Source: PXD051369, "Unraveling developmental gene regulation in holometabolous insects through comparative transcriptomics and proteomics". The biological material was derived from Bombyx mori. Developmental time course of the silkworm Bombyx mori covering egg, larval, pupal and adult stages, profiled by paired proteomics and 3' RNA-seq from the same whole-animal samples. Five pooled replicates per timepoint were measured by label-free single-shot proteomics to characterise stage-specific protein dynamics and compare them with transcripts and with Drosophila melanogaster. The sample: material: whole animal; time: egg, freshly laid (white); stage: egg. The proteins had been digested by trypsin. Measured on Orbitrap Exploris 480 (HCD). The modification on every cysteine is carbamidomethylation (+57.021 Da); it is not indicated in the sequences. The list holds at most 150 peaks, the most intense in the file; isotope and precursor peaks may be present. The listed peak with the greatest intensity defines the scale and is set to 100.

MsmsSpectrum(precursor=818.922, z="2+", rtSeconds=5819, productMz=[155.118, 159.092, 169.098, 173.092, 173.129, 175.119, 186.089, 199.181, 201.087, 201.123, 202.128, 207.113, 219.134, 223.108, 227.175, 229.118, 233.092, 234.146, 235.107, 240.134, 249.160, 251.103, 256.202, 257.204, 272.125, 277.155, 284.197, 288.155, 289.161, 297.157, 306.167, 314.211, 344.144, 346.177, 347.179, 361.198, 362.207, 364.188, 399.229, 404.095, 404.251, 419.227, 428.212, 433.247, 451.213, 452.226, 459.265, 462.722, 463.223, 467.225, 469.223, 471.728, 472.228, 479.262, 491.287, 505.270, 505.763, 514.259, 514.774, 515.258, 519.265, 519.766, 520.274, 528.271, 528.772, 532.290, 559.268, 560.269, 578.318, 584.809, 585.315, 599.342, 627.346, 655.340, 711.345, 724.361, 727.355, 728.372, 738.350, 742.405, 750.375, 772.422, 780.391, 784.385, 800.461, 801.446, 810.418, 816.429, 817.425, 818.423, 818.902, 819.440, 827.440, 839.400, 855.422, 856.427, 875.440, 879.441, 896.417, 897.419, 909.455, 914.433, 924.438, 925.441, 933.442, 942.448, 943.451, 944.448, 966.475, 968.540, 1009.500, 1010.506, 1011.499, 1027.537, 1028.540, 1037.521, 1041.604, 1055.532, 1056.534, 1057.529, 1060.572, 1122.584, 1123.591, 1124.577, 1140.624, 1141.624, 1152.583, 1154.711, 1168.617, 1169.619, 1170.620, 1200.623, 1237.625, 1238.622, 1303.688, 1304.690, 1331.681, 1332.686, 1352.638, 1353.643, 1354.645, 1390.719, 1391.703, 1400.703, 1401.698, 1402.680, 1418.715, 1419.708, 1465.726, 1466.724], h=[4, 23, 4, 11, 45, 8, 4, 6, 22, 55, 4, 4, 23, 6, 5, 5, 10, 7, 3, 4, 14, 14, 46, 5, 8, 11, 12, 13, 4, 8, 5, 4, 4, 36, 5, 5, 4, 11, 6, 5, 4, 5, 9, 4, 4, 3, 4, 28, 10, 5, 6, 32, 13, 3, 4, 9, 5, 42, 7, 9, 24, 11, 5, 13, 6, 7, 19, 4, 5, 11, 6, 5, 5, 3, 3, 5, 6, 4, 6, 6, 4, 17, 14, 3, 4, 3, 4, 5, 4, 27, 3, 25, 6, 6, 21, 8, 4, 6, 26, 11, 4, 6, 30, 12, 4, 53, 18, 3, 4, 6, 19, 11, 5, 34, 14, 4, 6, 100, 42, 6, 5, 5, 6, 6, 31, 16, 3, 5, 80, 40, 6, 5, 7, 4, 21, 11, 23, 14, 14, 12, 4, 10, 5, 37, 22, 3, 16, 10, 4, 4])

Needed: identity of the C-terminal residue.
Serine, written S.

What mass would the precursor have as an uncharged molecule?
1635.829 Da, calculated as (m/z − 1.00728) × 2.

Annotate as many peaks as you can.
219.134 [y(2)], 306.167 [y(3)], 201.087 [b(2)], 272.125 [b(3)], 559.268 [b(5)], 727.355 [b(7)], 855.422 [b(8)], 428.212 [b(8)^2], 942.448 [b(9)], 471.728 [b(9)^2], 1055.532 [b(10)], 528.271 [b(10)^2], 1168.617 [b(11)], 584.809 [b(11)^2], 1331.681 [b(12)], 1418.715 [b(13)], 201.123 [y(2)-H2O], 288.155 [y(3)-H2O], 1060.572 [y(10)-H2O], 924.438 [b(9)-H2O], 462.722 [b(9)-H2O^2], 1037.521 [b(10)-H2O], 519.265 [b(10)-H2O^2], 1400.703 [b(13)-H2O], 173.092 [a(2)], 1027.537 [a(10)], 1140.624 [a(11)], 1303.688 [a(12)], 1390.719 [a(13)], 810.418 [precursor-NH3^2], 169.098 [int(PA)], 199.181 [int(IL-CO)], 223.108 [int(YS-CO)], 227.175 [int(IL)], 233.092 [int(YS-H2O)], 249.160 [int(LY-CO)], 251.103 [int(YS)], 277.155 [int(LY)], 297.157 [int(PAQ)], 314.211 [int(SIL)], 346.177 [int(LYS-H2O)], 364.188 [int(LYS)], 202.128 [y(2)-H2O isotope], 289.161 [y(3)-H2O isotope], 347.179 [int(LYS-H2O) isotope], 463.223 [b(9)-H2O^2 isotope], 472.228 [b(9)^2 isotope], 519.766 [b(10)-H2O^2 isotope], 528.772 [b(10)^2 isotope], 560.269 [b(5) isotope], 585.315 [b(11)^2 isotope], 856.427 [b(8) isotope], 925.441 [b(9)-H2O isotope], 943.451 [b(9) isotope], 944.448 [b(9) 2nd isotope], 1028.540 [a(10) isotope], 1056.534 [b(10) isotope], 1057.529 [b(10) 2nd isotope], 1141.624 [a(11) isotope], 1169.619 [b(11) isotope], 1170.620 [b(11) 2nd isotope], 1304.690 [a(12) isotope], 1332.686 [b(12) isotope], 1401.698 [b(13)-H2O isotope], 1419.708 [b(13) isotope]

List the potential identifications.
1. AEAMRPAQSILYSLS [confident]

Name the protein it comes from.
Vitellogenin (A0A8R2M827), residues 312 to 326.

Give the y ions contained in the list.
y2 and y3.